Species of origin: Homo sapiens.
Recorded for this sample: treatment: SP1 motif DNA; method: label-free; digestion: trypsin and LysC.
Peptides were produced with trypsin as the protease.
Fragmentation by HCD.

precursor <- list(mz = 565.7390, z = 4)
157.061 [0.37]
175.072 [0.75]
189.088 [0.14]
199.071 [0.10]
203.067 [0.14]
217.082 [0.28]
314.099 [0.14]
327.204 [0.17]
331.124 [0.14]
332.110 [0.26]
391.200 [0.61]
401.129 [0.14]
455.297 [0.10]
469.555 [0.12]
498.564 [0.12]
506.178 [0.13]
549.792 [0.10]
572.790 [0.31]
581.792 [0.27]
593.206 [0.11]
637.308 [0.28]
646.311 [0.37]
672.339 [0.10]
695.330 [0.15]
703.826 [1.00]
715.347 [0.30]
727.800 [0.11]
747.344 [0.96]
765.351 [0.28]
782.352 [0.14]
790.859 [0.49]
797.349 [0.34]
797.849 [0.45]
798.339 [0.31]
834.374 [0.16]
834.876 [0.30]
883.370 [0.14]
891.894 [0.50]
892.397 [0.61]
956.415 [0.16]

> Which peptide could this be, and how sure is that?
SSSSEDSSSDEEEEQKKPM(+15.99)K
Est. probability: 90%

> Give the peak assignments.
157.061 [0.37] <b2-H2O>
175.072 [0.75] <b2>
189.088 [0.14] <internal SE-CO>
199.071 [0.10] <internal SE-H2O>
203.067 [0.14] <internal DS>
217.082 [0.28] <internal SE>
314.099 [0.14] <internal SED-H2O>
327.204 [0.17] <y3-CH4SO>
331.124 [0.14] <b4-H2O>
332.110 [0.26] <internal SED>
391.200 [0.61] <y3>
401.129 [0.14] <?>
455.297 [0.10] <y4-CH4SO>
469.555 [0.12] <y11^3>
498.564 [0.12] <y12^3>
506.178 [0.13] <?>
549.792 [0.10] <y9-CH4SO^2>
572.790 [0.31] <y9-H2O^2>
581.792 [0.27] <y9^2>
593.206 [0.11] <b6>
637.308 [0.28] <y10-H2O^2>
646.311 [0.37] <y10^2>
672.339 [0.10] <?>
695.330 [0.15] <?>
703.826 [1.00] <y11^2>
715.347 [0.30] <y12-CH4SO^2>
727.800 [0.11] <?>
747.344 [0.96] <y12^2>
765.351 [0.28] <?>
782.352 [0.14] <y13-NH3^2>
790.859 [0.49] <y13^2>
797.349 [0.34] <?>
797.849 [0.45] <?>
798.339 [0.31] <?>
834.374 [0.16] <y14^2>
834.876 [0.30] <y14^2 13C>
883.370 [0.14] <y15-NH3^2>
891.894 [0.50] <y15^2>
892.397 [0.61] <y15^2 13C>
956.415 [0.16] <y16^2>

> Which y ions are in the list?
y3, y9, y10, y11, y12, y13, y14, y15 and y16.

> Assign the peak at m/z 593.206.
Peak at m/z 593.206, assigned b6: the first 6 residues (SSSSED), charge 1+.